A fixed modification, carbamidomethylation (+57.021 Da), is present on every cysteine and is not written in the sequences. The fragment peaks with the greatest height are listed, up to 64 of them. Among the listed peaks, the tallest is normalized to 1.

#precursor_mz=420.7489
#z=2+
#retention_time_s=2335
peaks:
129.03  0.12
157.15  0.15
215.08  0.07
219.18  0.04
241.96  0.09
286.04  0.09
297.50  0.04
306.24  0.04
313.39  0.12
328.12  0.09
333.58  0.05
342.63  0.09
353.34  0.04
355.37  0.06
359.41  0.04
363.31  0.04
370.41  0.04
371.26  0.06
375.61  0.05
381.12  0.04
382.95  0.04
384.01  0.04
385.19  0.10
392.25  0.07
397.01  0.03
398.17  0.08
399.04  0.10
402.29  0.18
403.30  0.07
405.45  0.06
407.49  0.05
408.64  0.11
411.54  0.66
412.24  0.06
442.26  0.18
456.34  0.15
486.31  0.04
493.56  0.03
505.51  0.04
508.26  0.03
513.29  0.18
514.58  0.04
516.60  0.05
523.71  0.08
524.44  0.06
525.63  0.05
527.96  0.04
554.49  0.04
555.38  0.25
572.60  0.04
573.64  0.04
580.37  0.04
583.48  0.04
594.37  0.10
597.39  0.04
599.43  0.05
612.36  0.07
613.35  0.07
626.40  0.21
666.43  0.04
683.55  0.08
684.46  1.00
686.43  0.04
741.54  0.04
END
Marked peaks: 355.37 [y(3) +ISK[Label:13C(6)15N(2)]], 456.34 [y(4) +T], 555.38 [y(5) +V], 684.46 [y(6) +E], 342.63 [y(6)++], 157.15 [b(2) +GV], 286.04 [b(3) +E], 385.19 [b(4) +V], 486.31 [b(5) +T], 599.43 [b(6) +I], 686.43 [b(7) +S], 666.43 [y(6)-H2O], 129.03 [a(2)], 411.54 [precursor-H2O++]
Suggested sequence: GVEVTISK[Label:13C(6)15N(2)]
Match confidence: 99%
Molecular formula: C30[13C]6H65N7[15N]2O13; Theoretical neutral mass: 839.4844 Da; Mass error: -1.3 ppm; Explained intensity: 46%; Bonds covered: 6 of 7; From protein: Adapter protein MecA (mecA, A6QFK8); Position in protein: 70-77; Protein's organism: Staphylococcus aureus; Neutral mass: 839.483 Da

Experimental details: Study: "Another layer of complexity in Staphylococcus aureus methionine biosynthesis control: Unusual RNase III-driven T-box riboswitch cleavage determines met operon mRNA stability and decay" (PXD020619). Sample from Staphylococcus aureus subsp. aureus str. Newman. The digesting enzyme was trypsin. These are CID spectra. MS2 resolution: low (0.5 m/z tolerance).